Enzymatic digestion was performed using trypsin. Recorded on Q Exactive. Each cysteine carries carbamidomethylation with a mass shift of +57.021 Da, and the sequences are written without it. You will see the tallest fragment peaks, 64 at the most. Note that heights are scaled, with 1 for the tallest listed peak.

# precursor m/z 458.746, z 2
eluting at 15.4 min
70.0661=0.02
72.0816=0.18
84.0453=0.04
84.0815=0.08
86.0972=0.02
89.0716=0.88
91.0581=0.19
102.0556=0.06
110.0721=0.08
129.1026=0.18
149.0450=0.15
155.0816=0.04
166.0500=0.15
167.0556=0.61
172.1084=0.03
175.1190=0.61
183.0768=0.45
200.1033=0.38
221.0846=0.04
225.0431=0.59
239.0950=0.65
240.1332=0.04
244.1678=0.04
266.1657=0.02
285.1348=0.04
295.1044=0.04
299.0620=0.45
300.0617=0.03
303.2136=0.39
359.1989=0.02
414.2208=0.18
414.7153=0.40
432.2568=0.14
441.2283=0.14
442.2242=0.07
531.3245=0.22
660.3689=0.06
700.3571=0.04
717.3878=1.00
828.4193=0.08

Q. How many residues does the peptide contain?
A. A total of 8 residues.

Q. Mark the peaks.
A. Imm-V (72.0816), Imm-E-H2O (84.0453), Imm-K-NH3 (84.0815), Imm-E (102.0556), a2+ (172.1084), y1+ (175.1190), b2-NH3+ (183.0768), b2+ (200.1033), y4++ (266.1657), y2+ (303.2136), y6++ (359.1989), y7-H2O++ (414.2208), y7-NH3++ (414.7153), y3+ (432.2568), y4+ (531.3245), y5+ (660.3689), y6-NH3+ (700.3571), y6+ (717.3878), y7-NH3+ (828.4193)

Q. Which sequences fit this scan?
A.
1. AQGEVEKR 0.99

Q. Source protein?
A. Transitional endoplasmic reticulum ATPase,putative (LMXM_36_1370, E9ASQ6), residues 306 to 313.

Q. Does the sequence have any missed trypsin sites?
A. missed=1; after K7.